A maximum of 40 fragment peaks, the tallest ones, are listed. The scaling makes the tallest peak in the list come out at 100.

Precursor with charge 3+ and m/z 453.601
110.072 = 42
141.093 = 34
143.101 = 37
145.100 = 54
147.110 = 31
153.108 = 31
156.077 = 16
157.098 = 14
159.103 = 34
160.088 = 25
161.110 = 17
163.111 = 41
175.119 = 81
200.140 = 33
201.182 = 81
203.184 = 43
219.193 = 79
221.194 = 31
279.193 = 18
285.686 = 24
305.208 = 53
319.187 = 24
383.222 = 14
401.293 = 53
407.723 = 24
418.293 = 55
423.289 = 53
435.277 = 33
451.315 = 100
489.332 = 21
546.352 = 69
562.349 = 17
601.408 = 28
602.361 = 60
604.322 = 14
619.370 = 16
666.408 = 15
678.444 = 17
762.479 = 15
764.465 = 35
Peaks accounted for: y1 (451.315), y3 (666.408), b1 (418.293), b2 (489.332), b3 (546.352), y2-NH3 (562.349)
Best candidate: [iTRAQ8plex]-LAGM[Oxidation]SQK[iTRAQ8plex], secure, 98%
Formula: C44[13C]14H103N15[15N]2O17S; Monoisotopic mass: 1357.7849 Da; Backbone bonds with an ion: 5 of 6; Taxon: Penaeus vannamei

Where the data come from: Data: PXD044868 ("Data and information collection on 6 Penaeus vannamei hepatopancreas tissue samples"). Organism(s): Penaeus vannamei. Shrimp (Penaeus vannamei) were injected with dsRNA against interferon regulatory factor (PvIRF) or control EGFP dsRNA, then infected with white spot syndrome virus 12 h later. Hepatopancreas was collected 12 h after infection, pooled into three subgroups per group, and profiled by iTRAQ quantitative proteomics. Digestion enzyme: trypsin. These spectra were measured on Q Exactive HF.